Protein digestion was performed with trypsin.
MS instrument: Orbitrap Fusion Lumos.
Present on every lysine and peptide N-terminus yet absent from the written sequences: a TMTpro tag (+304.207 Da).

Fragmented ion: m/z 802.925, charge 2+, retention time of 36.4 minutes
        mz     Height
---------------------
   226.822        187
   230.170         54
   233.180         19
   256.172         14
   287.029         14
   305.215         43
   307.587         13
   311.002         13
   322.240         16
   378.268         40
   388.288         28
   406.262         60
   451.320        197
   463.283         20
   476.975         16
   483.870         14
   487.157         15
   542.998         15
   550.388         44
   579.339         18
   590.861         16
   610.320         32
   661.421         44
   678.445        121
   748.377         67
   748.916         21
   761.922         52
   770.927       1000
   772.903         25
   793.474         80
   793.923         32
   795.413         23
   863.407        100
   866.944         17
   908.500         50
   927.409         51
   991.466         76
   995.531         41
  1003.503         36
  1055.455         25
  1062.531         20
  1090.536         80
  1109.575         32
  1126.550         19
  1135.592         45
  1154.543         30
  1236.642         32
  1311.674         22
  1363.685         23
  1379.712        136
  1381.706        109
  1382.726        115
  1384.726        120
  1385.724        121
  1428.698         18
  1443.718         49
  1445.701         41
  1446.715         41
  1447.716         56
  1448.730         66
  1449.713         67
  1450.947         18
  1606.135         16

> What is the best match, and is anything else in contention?
TGM[Oxidation]SDDQVK - 0.99

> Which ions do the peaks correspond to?
cleaved tag = 305.215; a(1) = 378.268; b(1) = 406.262; y(1) = 451.320; b(2) = 463.283; y(2) = 550.388; b(3) = 610.320; y(3)-17 = 661.421; y(3) = 678.445; b(5)-64 = 748.377; prec-64^2 = 770.927; y(4) = 793.474; prec-18^2 = 793.923; b(6)-64 = 863.407; y(5) = 908.500; b(6) = 927.409; b(7)-64 = 991.466; y(6) = 995.531; b(7) = 1055.455; b(8)-64 = 1090.536; y(8)-64 = 1135.592; b(8) = 1154.543

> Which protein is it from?
Uncharacterized protein (Bd0952, Q6MPA7), residues 133 to 141.